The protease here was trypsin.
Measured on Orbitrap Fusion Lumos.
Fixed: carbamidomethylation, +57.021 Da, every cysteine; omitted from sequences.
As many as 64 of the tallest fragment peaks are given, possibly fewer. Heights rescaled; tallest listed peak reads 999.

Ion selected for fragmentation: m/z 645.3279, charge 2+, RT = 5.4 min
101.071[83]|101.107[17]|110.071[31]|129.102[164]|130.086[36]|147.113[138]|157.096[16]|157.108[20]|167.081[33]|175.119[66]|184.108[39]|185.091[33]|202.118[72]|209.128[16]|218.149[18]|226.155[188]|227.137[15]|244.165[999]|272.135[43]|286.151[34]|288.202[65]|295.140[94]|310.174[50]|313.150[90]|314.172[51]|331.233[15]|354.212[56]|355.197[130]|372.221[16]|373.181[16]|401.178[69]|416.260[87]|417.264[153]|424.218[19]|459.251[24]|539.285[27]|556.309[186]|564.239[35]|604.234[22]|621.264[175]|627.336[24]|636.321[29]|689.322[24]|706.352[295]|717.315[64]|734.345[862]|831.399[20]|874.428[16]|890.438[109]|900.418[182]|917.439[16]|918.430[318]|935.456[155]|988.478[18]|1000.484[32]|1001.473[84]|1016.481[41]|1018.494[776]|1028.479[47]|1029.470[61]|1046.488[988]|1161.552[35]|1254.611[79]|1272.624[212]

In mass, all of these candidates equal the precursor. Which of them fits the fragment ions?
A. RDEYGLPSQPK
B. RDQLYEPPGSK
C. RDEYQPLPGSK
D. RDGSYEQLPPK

A. Totals of matched b and y ions: 13 for A, 2 for B, 4 for C and 4 for D.

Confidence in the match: 99%
Ion assignments:
m/z 147.113: y1
m/z 244.165: y2
m/z 372.221: y3
m/z 459.251: y4
m/z 556.309: y5
m/z 272.135: b2
m/z 401.178: b3
m/z 564.239: b4
m/z 621.264: b5
m/z 734.345: b6
m/z 831.399: b7
m/z 918.430: b8
m/z 1046.488: b9
m/z 129.102: y1-H2O
m/z 130.086: y1-NH3
m/z 226.155: y2-H2O
m/z 227.137: y2-NH3
m/z 354.212: y3-H2O
m/z 355.197: y3-NH3
m/z 539.285: y5-NH3
m/z 604.234: b5-NH3
m/z 717.315: b6-NH3
m/z 900.418: b8-H2O
m/z 1028.479: b9-H2O
m/z 1029.470: b9-NH3
m/z 373.181: a3
m/z 706.352: a6
m/z 890.438: a8
m/z 1018.494: a9
m/z 636.321: precursor-H2O^2+
m/z 157.096: internal-PS-CO
m/z 167.081: internal-PS-H2O
m/z 185.091: internal-PS
m/z 295.140: internal-PSQ-H2O
m/z 313.150: internal-PSQ
m/z 101.071: imm(Q)
m/z 101.107: imm(K)